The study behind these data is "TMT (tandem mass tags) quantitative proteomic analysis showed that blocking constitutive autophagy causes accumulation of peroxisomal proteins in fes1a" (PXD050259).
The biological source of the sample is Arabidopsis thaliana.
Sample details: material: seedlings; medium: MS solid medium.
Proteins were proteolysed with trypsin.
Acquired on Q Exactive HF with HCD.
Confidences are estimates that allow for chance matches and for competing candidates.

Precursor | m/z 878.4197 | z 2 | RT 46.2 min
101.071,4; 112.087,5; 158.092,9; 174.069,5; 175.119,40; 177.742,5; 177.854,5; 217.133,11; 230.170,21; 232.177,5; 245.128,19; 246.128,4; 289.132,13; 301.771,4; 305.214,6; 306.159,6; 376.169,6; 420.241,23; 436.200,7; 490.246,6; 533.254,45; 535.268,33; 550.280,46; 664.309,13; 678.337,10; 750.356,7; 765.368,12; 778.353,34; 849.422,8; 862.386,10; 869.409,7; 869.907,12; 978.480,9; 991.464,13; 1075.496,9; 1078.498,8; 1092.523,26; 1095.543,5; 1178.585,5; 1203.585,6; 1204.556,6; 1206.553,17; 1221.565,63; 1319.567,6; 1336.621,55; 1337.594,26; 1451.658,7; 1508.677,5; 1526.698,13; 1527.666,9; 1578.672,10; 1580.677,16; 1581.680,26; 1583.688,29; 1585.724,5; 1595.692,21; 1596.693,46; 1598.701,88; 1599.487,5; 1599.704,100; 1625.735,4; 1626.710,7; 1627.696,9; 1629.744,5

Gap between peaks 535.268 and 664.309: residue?
The match is glutamate (E): gap 129.041, residue mass 129.043.

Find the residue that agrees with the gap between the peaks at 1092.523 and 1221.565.
Gap 129.042: glutamate (E), residue mass 129.043.

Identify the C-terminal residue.
It is arginine (R).

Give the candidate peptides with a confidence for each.
(tmtpro)-DDENVNSQPFMR [almost certain]

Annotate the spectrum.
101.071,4 Q immonium; 112.087,5 R-NH3 immonium; 158.092,9 y1-NH3+; 174.069,5 ?; 175.119,40 y1+; 177.742,5 ?; 177.854,5 ?; 217.133,11 int(PF-CO); 230.170,21 ?; 232.177,5 ?; 245.128,19 int(PF); 246.128,4 ?; 289.132,13 y2-NH3+; 301.771,4 ?; 305.214,6 whole tag; 306.159,6 y2+; 376.169,6 int(PFM); 420.241,23 b1+; 436.200,7 y3-NH3+; 490.246,6 ?; 533.254,45 y4-NH3+; 535.268,33 b2+; 550.280,46 y4+; 664.309,13 b3+; 678.337,10 y5+; 750.356,7 a4+; 765.368,12 y6+; 778.353,34 b4+; 849.422,8 ?; 862.386,10 y7-NH3+; 869.409,7 precursor-H2O++; 869.907,12 precursor-NH3++; 978.480,9 y8+; 991.464,13 b6+; 1075.496,9 y9-NH3+; 1078.498,8 b7+; 1092.523,26 y9+; 1095.543,5 ?; 1178.585,5 ?; 1203.585,6 ?; 1204.556,6 ?; 1206.553,17 b8+; 1221.565,63 y10+; 1319.567,6 y11-NH3+; 1336.621,55 ?; 1337.594,26 ?; 1451.658,7 ?; 1508.677,5 ?; 1526.698,13 ?; 1527.666,9 ?; 1578.672,10 ?; 1580.677,16 ?; 1581.680,26 ?; 1583.688,29 ?; 1585.724,5 ?; 1595.692,21 ?; 1596.693,46 ?; 1598.701,88 ?; 1599.487,5 ?; 1599.704,100 ?; 1625.735,4 ?; 1626.710,7 ?; 1627.696,9 ?; 1629.744,5 ?

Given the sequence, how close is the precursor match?
The deviation from the calculated m/z of 878.4182 is +1.7 ppm.

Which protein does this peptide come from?
Ribulose bisphosphate carboxylase large chain (rbcL, O03042), residues 202 to 213 (shared; other genes: 3).

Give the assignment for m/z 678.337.
m/z 678.337 is identified as y5+, representing the last 5 residues (QPFMR), charge 1+.